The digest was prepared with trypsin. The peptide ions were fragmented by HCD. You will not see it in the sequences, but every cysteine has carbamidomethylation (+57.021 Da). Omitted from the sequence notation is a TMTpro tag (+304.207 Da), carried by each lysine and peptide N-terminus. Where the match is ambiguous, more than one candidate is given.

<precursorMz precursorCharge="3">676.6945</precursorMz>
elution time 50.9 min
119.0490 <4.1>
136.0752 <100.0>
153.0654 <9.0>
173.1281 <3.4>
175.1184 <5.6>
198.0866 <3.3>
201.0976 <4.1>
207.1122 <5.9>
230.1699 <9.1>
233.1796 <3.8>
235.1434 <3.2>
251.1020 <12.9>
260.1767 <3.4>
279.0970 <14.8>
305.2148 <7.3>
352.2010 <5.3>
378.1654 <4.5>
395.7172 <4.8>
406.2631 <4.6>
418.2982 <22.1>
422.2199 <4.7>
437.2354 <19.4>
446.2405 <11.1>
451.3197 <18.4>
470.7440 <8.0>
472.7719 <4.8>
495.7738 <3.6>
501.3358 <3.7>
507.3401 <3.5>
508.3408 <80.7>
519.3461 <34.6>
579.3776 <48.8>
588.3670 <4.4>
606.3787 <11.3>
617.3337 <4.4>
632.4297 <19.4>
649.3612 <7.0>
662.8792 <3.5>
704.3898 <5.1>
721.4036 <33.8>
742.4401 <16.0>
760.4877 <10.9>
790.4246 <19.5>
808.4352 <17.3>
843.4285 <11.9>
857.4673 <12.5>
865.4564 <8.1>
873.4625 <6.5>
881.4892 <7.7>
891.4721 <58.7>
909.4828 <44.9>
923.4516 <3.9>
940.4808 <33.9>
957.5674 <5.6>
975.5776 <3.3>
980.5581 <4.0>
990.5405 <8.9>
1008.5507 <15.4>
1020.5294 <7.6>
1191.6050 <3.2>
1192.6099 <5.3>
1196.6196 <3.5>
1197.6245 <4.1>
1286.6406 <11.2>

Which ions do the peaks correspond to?
451.3197	y1+ +K
508.3408	y2+ +G
579.3776	y3+ +A
742.4401	y4+ +Y
857.4673	y5+ +D
1020.5294	y6+ +Y
418.2982	b1+ +L
519.3461	b2+ +T
606.3787	b3+ +S
721.4036	b4+ +D
808.4352	b5+ +S
909.4828	b6+ +T
1008.5507	b7+ +V
1286.6406	b9+ +YD
501.3358	b2-H2O+
588.3670	b3-H2O+
790.4246	b5-H2O+
891.4721	b6-H2O+
990.5405	b7-H2O+
881.4892	a6+
980.5581	a7+
251.1020	int YD-CO
279.0970	int YD
378.1654	int VYD
136.0752	imm(Y)
305.2148	intact tag

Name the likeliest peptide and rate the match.
LTSDSTVYDYAGK
Confidence: 99%
Not ruled out: none
Apparently also in the isolation window: TLLQQSLPPESQQVR [z=3] - y1+ 175.1184, y5+ 617.3337, b3+ 632.4297, b4+ 760.4877, y7+ 843.4285, y8+ 940.4808, b6+ 975.5776